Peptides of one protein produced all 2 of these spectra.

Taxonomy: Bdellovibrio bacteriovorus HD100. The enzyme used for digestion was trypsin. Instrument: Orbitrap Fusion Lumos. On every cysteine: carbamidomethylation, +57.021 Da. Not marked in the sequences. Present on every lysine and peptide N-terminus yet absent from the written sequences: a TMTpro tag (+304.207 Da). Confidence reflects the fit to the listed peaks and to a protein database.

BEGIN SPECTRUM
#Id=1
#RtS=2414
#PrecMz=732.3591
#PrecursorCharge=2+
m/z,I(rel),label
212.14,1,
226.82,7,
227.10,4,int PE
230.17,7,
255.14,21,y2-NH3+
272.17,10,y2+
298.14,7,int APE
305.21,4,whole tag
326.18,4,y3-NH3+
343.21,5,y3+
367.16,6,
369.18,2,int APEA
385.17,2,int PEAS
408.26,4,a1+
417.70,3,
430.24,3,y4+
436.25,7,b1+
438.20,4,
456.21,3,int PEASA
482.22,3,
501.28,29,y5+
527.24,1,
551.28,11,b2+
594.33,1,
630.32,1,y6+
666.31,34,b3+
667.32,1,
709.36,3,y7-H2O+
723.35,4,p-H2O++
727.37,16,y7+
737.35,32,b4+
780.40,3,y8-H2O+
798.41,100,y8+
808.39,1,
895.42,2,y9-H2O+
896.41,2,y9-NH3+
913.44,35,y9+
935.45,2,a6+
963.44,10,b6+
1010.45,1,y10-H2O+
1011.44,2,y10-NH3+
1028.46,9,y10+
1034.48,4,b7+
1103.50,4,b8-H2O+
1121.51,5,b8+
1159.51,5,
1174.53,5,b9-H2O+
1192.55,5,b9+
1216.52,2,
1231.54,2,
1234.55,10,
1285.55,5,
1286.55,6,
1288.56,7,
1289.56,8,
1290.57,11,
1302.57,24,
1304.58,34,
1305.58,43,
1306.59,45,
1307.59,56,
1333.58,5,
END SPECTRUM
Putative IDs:
1) MDDAPEASAPR | 0.99

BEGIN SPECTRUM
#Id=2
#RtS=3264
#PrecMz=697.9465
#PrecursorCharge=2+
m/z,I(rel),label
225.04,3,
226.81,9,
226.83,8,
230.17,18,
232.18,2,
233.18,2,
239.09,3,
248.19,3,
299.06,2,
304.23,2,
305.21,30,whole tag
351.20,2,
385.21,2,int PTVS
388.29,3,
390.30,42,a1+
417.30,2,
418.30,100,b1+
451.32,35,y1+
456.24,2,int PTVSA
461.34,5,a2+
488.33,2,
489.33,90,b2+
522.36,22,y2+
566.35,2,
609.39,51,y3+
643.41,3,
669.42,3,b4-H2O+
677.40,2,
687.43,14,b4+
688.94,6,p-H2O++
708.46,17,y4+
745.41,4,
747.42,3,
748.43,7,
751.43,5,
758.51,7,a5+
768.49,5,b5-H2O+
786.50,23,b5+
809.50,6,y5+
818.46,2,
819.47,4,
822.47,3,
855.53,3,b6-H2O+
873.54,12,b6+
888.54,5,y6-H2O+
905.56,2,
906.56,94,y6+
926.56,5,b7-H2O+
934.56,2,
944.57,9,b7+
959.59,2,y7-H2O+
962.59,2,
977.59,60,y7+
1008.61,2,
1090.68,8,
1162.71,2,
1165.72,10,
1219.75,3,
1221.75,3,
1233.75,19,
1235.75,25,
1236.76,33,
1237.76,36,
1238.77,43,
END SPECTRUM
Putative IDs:
1) IAPTVSAK | 0.99

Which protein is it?
S1 motif domain-containing protein (Bd0954, Q6MPA5).

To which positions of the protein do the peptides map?
IAPTVSAK (12-19), MDDAPEASAPR (719-729).

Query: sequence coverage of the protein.
Coverage: 19 of 780 residues, 2%.